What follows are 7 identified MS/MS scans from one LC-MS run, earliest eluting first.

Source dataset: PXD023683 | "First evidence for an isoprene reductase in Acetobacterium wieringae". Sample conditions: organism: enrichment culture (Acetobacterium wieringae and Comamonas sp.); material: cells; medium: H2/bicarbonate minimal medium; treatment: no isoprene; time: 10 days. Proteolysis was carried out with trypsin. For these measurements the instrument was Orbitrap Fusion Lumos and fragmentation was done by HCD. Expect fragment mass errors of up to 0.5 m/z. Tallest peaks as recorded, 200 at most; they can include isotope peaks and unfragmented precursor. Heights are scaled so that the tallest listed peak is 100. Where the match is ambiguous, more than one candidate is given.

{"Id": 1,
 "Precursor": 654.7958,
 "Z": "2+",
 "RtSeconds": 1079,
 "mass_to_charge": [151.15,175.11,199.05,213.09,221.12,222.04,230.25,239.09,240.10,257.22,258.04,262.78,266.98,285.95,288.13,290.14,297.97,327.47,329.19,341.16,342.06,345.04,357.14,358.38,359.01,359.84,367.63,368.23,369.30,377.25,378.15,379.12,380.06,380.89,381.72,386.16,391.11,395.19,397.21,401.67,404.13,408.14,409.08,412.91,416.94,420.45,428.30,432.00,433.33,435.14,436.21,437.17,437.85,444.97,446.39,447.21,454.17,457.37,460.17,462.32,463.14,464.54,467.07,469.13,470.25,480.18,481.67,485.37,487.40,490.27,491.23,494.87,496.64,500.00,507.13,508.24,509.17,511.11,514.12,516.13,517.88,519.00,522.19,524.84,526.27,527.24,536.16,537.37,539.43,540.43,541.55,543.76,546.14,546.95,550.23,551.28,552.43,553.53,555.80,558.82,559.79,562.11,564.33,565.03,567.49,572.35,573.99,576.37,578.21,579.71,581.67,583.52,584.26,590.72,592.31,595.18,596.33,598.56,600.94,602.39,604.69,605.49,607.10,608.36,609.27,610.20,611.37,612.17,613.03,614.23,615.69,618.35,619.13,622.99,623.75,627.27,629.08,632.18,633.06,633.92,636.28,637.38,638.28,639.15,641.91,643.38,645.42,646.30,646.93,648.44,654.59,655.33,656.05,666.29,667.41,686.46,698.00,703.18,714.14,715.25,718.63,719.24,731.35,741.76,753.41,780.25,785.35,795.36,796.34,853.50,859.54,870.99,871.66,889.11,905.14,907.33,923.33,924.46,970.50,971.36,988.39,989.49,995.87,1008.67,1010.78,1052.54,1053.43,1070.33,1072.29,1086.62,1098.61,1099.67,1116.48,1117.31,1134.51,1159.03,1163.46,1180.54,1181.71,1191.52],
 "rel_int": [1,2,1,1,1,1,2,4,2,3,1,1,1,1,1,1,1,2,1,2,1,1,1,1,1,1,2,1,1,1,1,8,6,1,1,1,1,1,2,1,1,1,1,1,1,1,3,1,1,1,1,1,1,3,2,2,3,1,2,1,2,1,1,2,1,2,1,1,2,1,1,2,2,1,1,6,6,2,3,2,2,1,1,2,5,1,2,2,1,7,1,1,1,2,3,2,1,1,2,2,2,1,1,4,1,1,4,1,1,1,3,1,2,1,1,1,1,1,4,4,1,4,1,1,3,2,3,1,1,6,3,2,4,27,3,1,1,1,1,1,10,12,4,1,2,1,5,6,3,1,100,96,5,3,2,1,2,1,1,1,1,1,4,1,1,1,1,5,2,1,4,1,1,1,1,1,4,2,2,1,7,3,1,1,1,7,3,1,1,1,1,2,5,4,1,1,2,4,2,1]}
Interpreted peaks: 175.11 y1 +R, 290.14 y2 +D, 377.25 y3 +S, 666.29 y6 +AAM(+15.99), 795.36 y7 +E, 923.33 y8 +Q, 1052.54 y9 +E, 1180.54 y10 +Q, 257.22 b2 +KQ, 386.16 b3 +E, 514.12 b4 +Q, 643.38 b5 +E, 785.35 b7 +AA, 1134.51 b10 +M(+15.99)SD, 239.09 b2-H2O, 368.23 b3-H2O, 369.30 b3-NH3, 1116.48 b10-H2O, 796.34 y7 13C, 924.46 y8 13C, 1053.43 y9 13C, 1117.31 b10-H2O 13C, 1181.71 y10 13C
Best hit: KQEQEAAM(+15.99)SDR [0.99]
Formula: C50H85N17O22S
Share of listed intensity explained: 10%

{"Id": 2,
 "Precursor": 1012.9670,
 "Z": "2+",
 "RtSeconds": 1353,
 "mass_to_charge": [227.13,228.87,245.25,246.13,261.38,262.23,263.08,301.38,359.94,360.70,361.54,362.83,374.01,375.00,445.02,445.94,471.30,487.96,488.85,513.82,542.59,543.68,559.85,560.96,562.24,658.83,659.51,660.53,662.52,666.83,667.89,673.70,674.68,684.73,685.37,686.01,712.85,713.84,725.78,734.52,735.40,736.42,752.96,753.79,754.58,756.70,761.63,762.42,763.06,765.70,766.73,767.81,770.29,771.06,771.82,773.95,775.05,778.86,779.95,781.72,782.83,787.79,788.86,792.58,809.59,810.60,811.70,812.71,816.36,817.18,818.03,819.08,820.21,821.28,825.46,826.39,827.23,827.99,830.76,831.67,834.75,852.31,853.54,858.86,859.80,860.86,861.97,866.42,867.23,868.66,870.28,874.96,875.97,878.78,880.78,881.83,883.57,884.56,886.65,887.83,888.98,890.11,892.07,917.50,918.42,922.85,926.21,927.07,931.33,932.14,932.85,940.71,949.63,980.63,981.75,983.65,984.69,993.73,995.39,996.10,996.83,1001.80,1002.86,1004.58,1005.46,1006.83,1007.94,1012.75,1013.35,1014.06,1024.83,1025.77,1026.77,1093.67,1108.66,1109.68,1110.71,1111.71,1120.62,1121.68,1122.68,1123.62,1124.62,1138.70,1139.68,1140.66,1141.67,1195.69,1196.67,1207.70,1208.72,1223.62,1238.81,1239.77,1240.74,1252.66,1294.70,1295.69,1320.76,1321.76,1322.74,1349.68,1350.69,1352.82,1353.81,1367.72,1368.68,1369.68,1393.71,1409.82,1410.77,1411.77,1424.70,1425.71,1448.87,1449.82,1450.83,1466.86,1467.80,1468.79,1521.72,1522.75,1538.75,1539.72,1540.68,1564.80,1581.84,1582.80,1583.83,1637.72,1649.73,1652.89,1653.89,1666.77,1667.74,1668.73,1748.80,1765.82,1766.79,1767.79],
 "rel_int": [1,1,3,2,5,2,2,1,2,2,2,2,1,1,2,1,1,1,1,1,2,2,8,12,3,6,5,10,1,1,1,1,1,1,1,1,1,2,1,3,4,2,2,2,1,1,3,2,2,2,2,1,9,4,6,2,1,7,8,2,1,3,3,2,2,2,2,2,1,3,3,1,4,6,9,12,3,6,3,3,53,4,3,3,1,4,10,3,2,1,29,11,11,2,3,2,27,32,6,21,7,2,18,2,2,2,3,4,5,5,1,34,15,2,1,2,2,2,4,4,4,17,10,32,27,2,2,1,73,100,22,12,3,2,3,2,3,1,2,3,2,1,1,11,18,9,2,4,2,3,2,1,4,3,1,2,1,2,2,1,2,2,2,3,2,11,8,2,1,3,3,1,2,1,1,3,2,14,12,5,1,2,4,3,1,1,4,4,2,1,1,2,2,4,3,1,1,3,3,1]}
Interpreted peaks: 658.83 y6, 830.76 y8 +GD, 887.83 y9 +G, 1024.83 y10 +H, 1139.68 y11 +D, 1238.81 y12 +V, 1352.82 y13 +N, 1409.82 y14 +G, 1466.86 y15 +G, 1581.84 y16 +D, 1652.89 y17 +A, 886.65 b9, 1001.80 b10 +D, 1138.70 b11 +H, 1195.69 b12 +G, 1252.66 b13 +G, 1367.72 b14 +D, 1424.70 b15 +G, 1538.75 b16 +N, 1666.77 b17 +Q, 883.57 b18 2+ +V, 1448.87 y15-H2O, 868.66 b9-H2O, 983.65 b10-H2O, 1120.62 b11-H2O, 1349.68 b14-H2O, 1350.69 b14-NH3, 770.29 b16 2+ or b8-NH3, 888.98 y9 13C, 1002.86 b10 13C, 1025.77 y10 13C, 1140.66 y11 13C, 1196.67 b12 13C, 1239.77 y12 13C, 1353.81 y13 13C, 1368.68 b14 13C, 1410.77 y14 13C, 1425.71 b15 13C, 1467.80 y15 13C, 1539.72 b16 13C, 1582.80 y16 13C, 1653.89 y17 13C, 1667.74 b17 13C
Best hit: KDEADGGNVDHGGDGNQVIK [0.99]
Formula: C81H129N27O34
Share of listed intensity explained: 26%

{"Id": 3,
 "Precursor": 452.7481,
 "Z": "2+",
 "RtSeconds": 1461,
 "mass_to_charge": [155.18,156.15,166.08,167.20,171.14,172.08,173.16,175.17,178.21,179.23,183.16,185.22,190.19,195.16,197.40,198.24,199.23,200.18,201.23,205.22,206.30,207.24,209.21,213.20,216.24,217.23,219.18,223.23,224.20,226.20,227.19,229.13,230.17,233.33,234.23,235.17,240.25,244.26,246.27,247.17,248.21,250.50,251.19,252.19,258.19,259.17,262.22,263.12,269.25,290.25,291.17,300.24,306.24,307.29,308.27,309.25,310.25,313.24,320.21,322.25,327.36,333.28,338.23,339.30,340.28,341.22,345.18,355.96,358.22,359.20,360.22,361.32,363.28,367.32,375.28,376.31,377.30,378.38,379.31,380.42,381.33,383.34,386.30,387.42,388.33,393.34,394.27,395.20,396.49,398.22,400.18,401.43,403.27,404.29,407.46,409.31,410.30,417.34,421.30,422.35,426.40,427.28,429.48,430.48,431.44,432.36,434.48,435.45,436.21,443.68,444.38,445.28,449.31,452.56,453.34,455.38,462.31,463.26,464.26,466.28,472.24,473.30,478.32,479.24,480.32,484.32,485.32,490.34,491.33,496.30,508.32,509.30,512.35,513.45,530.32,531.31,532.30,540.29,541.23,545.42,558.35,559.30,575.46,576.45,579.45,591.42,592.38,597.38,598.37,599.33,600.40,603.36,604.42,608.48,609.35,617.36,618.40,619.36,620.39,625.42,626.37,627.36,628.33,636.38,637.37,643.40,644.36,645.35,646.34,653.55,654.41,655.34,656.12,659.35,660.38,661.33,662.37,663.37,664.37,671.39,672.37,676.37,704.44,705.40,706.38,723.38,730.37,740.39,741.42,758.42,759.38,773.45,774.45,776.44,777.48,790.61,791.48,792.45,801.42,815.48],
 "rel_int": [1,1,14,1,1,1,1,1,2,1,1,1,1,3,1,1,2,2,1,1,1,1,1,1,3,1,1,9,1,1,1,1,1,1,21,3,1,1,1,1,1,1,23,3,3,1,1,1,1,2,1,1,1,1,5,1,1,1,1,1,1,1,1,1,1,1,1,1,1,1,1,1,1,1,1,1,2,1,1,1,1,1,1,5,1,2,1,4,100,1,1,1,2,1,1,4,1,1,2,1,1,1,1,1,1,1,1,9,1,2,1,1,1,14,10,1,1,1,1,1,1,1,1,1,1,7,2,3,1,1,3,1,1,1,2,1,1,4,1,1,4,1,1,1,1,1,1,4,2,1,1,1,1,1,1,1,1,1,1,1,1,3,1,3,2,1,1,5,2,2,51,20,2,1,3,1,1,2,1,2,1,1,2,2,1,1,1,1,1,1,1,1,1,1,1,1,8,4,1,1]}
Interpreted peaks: 234.23 y2 +SK, 484.32 y4 +SY, 597.38 y5 +L, 654.41 y6 +G, 791.48 y7 +H, 396.49 y7 2+, 251.19 b2 +IH, 308.27 b3 +G, 421.30 b4 +L, 508.32 b5 +S, 216.24 y2-H2O, 636.38 y6-H2O, 490.34 b5-H2O, 653.55 b6-H2O, 223.23 a2, 393.34 a4, 422.35 b4 13C, 485.32 y4 13C, 491.33 b5-H2O 13C, 509.30 b5 13C, 598.37 y5 13C, 637.37 y6-H2O 13C, 655.34 y6 13C, 792.45 y7 13C
Best hit: IHGLSYSK [0.99]
Formula: C41H65N11O12
Share of listed intensity explained: 56%

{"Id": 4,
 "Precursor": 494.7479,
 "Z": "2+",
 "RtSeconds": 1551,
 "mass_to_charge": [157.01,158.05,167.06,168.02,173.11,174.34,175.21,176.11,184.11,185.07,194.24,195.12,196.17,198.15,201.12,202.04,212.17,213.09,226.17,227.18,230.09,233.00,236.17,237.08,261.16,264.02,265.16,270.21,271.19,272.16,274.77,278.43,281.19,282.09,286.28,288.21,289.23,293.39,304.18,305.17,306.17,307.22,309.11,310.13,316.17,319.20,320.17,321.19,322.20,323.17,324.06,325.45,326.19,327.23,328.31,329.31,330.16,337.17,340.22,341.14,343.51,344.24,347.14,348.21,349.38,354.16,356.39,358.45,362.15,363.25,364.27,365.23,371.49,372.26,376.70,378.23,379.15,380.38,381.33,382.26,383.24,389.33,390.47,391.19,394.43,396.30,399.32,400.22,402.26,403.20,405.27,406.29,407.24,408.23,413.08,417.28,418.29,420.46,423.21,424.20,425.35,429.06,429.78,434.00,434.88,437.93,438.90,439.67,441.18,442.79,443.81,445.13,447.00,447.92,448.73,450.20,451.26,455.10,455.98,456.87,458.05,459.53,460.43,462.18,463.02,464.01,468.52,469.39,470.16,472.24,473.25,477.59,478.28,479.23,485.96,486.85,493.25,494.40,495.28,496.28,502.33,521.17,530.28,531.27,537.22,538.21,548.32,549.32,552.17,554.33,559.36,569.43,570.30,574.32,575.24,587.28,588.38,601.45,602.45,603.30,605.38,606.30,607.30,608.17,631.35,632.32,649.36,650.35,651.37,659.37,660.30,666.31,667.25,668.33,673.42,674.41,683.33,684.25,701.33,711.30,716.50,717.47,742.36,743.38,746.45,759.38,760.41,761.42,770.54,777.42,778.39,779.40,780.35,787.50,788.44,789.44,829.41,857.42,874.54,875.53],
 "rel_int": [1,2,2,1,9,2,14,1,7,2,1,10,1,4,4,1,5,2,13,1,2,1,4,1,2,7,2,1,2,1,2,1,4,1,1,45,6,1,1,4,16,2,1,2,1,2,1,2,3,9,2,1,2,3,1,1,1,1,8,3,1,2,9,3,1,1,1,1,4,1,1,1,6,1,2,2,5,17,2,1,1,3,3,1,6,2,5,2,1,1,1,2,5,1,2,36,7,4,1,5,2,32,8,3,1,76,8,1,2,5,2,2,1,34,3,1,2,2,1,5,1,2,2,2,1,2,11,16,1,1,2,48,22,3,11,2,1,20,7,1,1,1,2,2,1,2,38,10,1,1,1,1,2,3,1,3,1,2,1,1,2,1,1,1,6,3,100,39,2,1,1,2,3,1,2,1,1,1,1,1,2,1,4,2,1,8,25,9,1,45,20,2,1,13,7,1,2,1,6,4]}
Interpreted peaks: 175.21 y1 +R, 288.21 y2 +I, 417.28 y3 +E, 548.32 y4 +M, 649.36 y5 +T, 777.42 y6 +Q, 874.54 y7 +P, 437.93 y7 2+, 212.17 b2 +NP, 340.22 b3 +Q, 271.19 y2-NH3, 530.28 y4-H2O, 631.35 y5-H2O, 759.38 y6-H2O, 760.41 y6-NH3, 380.38 y6-H2O 2+, 195.12 b2-NH3, 322.20 b3-H2O, 323.17 b3-NH3, 424.20 b4-NH3, 184.11 a2, 485.96 p-H2O 2+, 418.29 y3 13C, 425.35 b4-NH3 13C, 549.32 y4 13C, 650.35 y5 13C, 761.42 y6-NH3 13C, 778.39 y6 13C, 875.53 y7 13C
Best hit: NPQTMEIR [0.99]
Formula: C40H69N13O14S
Share of listed intensity explained: 51%

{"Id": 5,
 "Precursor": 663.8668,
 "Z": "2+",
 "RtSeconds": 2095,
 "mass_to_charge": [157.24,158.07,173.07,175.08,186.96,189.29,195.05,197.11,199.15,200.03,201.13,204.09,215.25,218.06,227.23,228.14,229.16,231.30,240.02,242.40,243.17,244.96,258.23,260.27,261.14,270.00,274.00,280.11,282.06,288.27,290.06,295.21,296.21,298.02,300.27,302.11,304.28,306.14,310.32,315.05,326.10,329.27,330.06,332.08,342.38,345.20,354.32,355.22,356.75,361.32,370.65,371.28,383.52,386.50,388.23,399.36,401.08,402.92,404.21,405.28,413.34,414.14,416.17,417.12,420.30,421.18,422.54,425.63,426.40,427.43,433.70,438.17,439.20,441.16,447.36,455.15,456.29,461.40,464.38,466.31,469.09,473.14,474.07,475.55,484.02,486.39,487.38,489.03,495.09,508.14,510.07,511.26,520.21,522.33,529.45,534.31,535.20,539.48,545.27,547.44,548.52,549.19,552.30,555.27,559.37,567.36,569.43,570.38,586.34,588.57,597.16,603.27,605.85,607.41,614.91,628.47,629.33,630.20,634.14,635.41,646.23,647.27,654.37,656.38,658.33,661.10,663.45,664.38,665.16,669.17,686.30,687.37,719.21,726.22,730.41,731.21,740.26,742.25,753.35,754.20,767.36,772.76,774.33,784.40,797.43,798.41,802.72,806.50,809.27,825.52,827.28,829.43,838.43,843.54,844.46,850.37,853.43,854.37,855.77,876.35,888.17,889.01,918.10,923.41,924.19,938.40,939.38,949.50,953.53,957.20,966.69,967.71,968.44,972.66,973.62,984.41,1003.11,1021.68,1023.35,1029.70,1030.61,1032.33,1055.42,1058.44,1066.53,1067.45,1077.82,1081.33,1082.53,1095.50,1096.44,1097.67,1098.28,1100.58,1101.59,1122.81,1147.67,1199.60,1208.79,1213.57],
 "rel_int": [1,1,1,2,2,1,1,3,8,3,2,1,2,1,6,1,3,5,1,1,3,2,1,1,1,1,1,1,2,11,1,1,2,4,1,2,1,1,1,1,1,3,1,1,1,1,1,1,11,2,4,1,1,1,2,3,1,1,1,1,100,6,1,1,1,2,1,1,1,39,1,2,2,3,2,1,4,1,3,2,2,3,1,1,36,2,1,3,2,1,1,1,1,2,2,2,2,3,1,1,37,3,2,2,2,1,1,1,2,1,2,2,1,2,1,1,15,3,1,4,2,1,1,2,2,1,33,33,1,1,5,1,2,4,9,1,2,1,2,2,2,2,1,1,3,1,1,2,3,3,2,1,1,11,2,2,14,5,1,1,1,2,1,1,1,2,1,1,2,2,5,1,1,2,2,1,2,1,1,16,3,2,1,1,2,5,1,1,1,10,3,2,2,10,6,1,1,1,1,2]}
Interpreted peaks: 288.27 y2 +LR, 629.33 y5 +PED, 730.41 y6 +T, 843.54 y7 +L, 1029.70 y9 +GE, 1100.58 y10 +A, 607.41 y11 2+ +L, 227.23 b2 +LL, 356.75 y6-H2O 2+, 825.52 y7-H2O, 413.34 y7-H2O 2+, 199.15 a2, 456.29 a5, 630.20 y5 13C, 731.21 y6 13C, 844.46 y7 13C, 1030.61 y9 13C, 1101.59 y10 13C
Best hit: LLAGELTPEDLR [0.99]
Formula: C58H99N15O20
Share of listed intensity explained: 31%

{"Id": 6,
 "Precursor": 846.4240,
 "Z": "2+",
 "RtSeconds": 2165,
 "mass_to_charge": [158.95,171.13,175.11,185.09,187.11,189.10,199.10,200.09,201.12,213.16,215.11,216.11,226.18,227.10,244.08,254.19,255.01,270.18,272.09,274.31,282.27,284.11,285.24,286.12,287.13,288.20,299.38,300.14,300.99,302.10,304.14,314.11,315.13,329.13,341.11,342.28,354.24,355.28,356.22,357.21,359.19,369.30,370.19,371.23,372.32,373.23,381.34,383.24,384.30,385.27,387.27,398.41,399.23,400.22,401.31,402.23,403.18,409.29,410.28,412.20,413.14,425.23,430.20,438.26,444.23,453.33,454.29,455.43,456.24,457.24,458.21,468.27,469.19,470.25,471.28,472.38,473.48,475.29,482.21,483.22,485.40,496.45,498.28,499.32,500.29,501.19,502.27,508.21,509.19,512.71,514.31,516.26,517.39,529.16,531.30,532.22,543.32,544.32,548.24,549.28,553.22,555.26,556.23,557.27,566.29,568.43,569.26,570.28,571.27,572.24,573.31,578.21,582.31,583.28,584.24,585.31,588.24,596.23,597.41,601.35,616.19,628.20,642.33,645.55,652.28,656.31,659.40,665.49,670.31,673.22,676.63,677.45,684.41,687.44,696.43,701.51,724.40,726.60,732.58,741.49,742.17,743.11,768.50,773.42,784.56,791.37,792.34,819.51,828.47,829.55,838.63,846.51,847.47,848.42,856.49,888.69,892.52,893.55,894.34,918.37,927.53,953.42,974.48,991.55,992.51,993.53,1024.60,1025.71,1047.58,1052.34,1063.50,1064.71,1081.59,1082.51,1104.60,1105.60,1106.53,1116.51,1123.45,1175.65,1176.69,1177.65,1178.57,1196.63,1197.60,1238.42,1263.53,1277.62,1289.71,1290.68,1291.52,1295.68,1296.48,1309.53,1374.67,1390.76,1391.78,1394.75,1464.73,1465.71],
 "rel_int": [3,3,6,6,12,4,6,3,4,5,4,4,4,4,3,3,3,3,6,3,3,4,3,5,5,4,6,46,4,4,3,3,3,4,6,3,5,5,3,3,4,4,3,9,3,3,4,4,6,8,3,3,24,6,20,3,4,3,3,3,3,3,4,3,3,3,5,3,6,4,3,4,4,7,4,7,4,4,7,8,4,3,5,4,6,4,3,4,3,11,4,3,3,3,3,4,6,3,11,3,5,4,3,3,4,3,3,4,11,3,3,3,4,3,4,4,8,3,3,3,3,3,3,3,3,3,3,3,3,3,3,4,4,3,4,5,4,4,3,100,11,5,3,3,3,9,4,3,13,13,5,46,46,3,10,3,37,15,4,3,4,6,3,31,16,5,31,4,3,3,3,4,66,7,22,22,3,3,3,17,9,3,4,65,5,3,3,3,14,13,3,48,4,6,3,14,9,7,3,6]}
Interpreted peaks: 175.11 y1 +R, 304.14 y2 +E, 401.31 y3 +P, 548.24 y4 +F, 677.45 y5 +E, 791.37 y6 +N, 892.52 y7 +T, 991.55 y8 +V, 1104.60 y9 +L, 1175.65 y10 +A, 1289.71 y11 +N, 1390.76 y12 +T, 189.10 b2 +MG, 403.18 b4 +IT, 701.51 b7 +NAL, 383.24 y3-H2O, 659.40 y5-H2O, 773.42 y6-H2O, 171.13 b2-H2O, 385.27 b4-H2O, 500.29 b5-NH3, 570.28 b6-H2O, 571.27 b6-NH3, 684.41 b7-NH3, 402.23 y3 13C, 549.28 y4 13C, 572.24 b6-NH3 13C, 792.34 y6 13C, 893.55 y7 13C, 992.51 y8 13C, 1176.69 y10 13C, 1290.68 y11 13C, 1391.78 y12 13C
Best hit: MGITNALVTNEFPER [0.99]
Formula: C73H118N20O24S
Share of listed intensity explained: 22%

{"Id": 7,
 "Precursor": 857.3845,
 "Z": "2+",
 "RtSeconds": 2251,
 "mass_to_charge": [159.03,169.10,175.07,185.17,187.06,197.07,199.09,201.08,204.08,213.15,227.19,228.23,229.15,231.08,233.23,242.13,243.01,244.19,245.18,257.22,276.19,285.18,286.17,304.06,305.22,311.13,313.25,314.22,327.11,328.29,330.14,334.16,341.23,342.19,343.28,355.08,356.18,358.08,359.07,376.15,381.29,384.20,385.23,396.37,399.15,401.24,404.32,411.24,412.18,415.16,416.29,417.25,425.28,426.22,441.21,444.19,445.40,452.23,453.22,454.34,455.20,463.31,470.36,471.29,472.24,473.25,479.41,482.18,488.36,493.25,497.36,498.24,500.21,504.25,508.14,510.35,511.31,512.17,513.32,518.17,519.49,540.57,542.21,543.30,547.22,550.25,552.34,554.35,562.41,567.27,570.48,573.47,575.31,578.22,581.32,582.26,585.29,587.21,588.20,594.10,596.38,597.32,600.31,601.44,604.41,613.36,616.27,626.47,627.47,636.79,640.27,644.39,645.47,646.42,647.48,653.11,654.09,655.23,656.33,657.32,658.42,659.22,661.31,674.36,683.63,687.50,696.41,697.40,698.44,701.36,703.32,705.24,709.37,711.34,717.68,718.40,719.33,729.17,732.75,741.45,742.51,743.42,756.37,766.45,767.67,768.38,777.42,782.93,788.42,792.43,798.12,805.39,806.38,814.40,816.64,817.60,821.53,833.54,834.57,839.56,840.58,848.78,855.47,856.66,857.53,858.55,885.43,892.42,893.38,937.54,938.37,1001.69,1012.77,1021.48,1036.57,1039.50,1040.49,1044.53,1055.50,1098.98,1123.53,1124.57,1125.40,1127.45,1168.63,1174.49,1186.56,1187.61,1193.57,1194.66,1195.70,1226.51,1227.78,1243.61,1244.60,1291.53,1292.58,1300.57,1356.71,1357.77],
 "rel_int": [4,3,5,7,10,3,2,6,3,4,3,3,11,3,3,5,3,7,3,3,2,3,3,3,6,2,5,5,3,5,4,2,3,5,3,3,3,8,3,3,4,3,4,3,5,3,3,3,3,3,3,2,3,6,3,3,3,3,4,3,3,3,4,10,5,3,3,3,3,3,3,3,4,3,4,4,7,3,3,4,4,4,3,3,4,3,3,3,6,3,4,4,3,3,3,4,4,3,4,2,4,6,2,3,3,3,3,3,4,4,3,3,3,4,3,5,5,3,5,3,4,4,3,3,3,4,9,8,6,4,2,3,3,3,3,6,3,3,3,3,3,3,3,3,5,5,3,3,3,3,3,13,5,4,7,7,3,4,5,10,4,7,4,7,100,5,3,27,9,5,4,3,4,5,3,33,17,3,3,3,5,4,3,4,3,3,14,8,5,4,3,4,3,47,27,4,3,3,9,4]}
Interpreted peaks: 175.07 y1 +R, 547.22 y4 +GWE, 661.31 y5 +N, 718.40 y6 +G, 805.39 y7 +S, 892.42 y8 +S, 1039.50 y9 +F, 1186.56 y10 +F, 1243.61 y11 +G, 1356.71 y12 +L, 187.06 b2 +DA, 244.19 b3 +G, 358.08 b4 +N, 471.29 b5 +L, 701.36 y6-NH3, 1021.48 y9-H2O, 169.10 b2-H2O, 341.23 b4-NH3, 453.22 b5-H2O, 510.35 b6-H2O, 330.14 a4, 719.33 y6 13C, 806.38 y7 13C, 893.38 y8 13C, 1040.49 y9 13C, 1187.61 y10 13C, 1244.60 y11 13C, 1357.77 y12 13C
Best hit: DAGNLGFFSSGNGWER [0.99]
Formula: C75H104N22O25
Share of listed intensity explained: 29%